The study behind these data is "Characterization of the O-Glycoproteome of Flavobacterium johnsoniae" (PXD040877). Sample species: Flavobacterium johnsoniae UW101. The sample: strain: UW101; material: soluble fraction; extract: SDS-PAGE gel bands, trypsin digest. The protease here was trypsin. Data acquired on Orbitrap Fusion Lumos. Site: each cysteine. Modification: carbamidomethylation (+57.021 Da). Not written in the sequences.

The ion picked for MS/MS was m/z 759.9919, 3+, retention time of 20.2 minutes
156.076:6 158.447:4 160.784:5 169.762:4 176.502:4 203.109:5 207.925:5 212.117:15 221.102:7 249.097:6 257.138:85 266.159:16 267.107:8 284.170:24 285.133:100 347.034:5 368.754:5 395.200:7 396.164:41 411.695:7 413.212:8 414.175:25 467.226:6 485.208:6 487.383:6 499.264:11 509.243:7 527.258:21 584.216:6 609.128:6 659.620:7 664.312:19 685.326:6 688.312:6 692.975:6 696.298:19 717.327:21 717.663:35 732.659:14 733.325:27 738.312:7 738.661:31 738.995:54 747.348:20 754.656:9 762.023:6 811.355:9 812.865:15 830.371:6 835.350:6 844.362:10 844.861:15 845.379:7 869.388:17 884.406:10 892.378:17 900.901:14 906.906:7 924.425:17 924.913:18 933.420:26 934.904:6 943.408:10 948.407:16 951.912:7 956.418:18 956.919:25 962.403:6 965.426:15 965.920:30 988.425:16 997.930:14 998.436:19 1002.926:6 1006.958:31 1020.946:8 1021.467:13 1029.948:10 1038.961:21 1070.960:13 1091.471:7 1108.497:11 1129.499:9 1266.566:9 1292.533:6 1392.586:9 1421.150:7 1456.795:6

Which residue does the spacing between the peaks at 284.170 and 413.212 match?
Observed difference: 129.042. Matching residue: glutamate (E). Residue mass: 129.043.

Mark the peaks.
257.138 is a2, 266.159 is y2-H2O, 284.170 is y2, 285.133 is b2, 395.200 is y3-H2O, 396.164 is b3-H2O, 411.695 is b7^2, 413.212 is y3, 414.175 is b3, 499.264 is a4, 509.243 is b4-H2O, 527.258 is b4, 664.312 is y5, 685.326 is b6, 738.661 is precursor-CH4SO^3, 738.995 is precursor-CH4SO^3 iso1, 747.348 is y6-CH4SO, 884.406 is y7-CH4SO, 948.407 is y7, 988.425 is y16-H2O^2, 1021.467 is y8-CH4SO, 1038.961 is y17-CH4SO^2, 1070.960 is y17^2, 1108.497 is y9-CH4SO, 1266.566 is b11-CH4SO, 1292.533 is y10-NH3, 1392.586 is y11-CH4SO

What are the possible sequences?
HFEIGTHM[+15.9949]HSHHM[+15.9949]HNEHK
Confidence: confident

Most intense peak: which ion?
The peak at m/z 285.133 is assigned to b2, which represents the first 2 residues (HF), charge 1+.

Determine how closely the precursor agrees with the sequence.
From the calculated m/z, 759.9974, an error of -7.3 ppm follows.